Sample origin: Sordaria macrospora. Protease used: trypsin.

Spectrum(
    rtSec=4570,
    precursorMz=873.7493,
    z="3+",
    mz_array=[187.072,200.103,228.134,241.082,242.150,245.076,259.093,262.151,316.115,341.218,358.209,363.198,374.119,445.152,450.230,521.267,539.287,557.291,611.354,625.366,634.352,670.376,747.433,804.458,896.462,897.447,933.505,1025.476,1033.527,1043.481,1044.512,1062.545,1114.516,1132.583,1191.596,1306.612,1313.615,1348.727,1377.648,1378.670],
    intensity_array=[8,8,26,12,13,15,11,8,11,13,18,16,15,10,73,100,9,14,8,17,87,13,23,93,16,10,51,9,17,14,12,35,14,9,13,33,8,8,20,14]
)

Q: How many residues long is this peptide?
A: Number of residues: 24.

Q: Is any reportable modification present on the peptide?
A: Modifications to report: none.

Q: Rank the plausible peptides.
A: LNLSEIDEEAQADEEEGLLASTSR, probability 0.99

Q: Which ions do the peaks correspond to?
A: {"187.07": "int AD", "200.10": "int AQ", "228.13": "b2", "241.08": "int EE-H2O", "245.08": "int DE", "259.09": "int EE", "262.15": "y2", "316.12": "int ADE", "341.22": "b3", "363.20": "y3", "374.12": "int DEE", "450.23": "y4", "521.27": "y5", "539.29": "b5-H2O", "557.29": "b5", "634.35": "y6", "670.38": "b6", "747.43": "y7", "804.46": "y8", "933.51": "y9", "1025.48": "b9-H2O", "1043.48": "b9", "1062.55": "y10", "1114.52": "b10", "1306.61": "y12", "1313.62": "b12", "1377.65": "y13"}